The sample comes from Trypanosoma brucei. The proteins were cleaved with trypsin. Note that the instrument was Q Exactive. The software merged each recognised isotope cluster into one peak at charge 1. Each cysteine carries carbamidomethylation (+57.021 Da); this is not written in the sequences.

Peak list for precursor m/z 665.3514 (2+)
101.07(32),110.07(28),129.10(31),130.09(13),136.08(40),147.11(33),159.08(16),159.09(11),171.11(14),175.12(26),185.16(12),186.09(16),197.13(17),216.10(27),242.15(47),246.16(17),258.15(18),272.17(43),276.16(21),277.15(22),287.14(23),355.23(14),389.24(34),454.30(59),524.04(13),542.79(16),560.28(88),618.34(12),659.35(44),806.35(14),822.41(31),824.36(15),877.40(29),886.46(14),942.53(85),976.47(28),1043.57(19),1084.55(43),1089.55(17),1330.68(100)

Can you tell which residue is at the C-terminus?
Lysine, i.e. K.

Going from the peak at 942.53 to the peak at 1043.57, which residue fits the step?
A difference of 101.04 is observed; it matches threonine (T), residue mass 101.05.

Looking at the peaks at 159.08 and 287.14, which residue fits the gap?
gap=128.06; residue=glutamine (Q); residue mass=128.06

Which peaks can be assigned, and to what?
imm. Q (101.07); y1-H2O (129.10); y1-NH3 (130.09); y1 (147.11); b2 (159.08); y2-H2O (258.15); y2 (276.16); b3 (287.14); y3 (389.24); y5 (618.34); y8 (942.53); y9 (1043.57)

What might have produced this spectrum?
TGQTPVQTQIEK
Certainty: 0.99

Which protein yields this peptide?
Diphthamide synthesis protein (Tb11.02.0230, Q386P7), residues 631 to 642.

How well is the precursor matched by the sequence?
A theoretical m/z of 665.3541 puts the error at -4.0 ppm.